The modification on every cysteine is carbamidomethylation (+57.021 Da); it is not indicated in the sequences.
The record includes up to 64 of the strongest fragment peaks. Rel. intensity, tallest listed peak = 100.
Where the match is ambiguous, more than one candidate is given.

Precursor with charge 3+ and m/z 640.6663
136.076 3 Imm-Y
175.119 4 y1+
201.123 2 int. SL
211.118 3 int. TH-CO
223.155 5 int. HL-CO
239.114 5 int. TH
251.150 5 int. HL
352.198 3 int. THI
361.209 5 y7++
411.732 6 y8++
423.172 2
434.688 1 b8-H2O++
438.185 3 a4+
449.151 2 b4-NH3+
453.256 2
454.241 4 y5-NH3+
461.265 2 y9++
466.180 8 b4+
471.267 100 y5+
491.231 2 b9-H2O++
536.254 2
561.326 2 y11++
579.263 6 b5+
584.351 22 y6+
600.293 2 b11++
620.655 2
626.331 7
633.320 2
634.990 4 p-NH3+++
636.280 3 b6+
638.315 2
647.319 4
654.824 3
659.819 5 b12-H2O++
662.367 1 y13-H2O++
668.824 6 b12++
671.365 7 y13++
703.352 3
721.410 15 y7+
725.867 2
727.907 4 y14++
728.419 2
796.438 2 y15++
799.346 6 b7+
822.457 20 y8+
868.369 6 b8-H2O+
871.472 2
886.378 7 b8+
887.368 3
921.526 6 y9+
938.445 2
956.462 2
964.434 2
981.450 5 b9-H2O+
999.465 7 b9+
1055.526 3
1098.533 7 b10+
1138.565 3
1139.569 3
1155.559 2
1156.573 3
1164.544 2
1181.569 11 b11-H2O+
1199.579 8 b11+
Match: [+43.0058]-GNNHLGYSLVTHIPAGAR
Confidence: favoured, 75%
Alternatives: another sequence or form (outside chance, 25%)
Measured neutral mass: 1918.977 Da

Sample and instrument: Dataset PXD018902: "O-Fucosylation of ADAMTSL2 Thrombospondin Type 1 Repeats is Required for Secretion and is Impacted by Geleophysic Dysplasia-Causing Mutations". The material is from Mus musculus. Sample conditions: strain: HEK293T (expression host); material: purified recombinant ADAMTSL2-Myc-6xHis protein. The sample was digested using trypsin. Setup: Q Exactive, HCD.